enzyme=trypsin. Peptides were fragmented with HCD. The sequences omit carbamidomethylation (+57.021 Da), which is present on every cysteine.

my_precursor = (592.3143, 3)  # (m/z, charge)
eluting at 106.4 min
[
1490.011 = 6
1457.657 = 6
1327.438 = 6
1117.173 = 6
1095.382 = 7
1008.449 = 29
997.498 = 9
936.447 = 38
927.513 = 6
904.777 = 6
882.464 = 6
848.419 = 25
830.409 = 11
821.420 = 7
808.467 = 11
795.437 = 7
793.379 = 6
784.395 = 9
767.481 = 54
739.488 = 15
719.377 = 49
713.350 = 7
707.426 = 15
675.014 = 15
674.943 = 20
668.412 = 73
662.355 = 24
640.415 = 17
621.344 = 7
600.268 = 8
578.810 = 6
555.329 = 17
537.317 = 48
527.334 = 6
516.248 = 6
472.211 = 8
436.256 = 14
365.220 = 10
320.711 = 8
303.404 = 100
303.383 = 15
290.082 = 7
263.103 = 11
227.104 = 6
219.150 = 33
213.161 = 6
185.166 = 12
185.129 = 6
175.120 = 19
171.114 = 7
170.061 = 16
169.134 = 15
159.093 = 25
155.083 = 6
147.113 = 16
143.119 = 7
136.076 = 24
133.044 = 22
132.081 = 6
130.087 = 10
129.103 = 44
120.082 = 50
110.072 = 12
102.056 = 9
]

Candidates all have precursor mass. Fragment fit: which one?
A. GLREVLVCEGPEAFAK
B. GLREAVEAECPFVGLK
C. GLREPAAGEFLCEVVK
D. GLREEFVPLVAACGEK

Candidate A. The number of matched b and y ions is 12 for A, 2 for B, 2 for C and 2 for D.

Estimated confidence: 99%
Explained peaks: [(102.056, "imm. E"), (120.082, "imm. F"), (129.103, "y1-H2O"), (130.087, "y1-NH3"), (133.044, "imm. C(cam)"), (143.119, "a2"), (147.113, "y1"), (155.083, "int(GP)"), (171.114, "b2"), (185.166, "int(VL-CO)"), (213.161, "int(VL)"), (227.104, "int(PE)"), (290.082, "int(CE)"), (365.220, "y3"), (436.256, "y4"), (516.248, "int(PEAFA)"), (527.334, "a5"), (537.317, "b5-H2O"), (555.329, "b5"), (640.415, "a6"), (662.355, "y6"), (668.412, "b6"), (719.377, "y7"), (739.488, "a7"), (767.481, "b7"), (830.409, "y8-H2O"), (848.419, "y8"), (927.513, "b8"), (1008.449, "y9")]
Probably co-isolated: WPVYSVQEAIQCHR, 3+, precursor 591.63. Ions: y1 175.120, y3 472.211, y4 600.268, y5 713.350, y6 784.395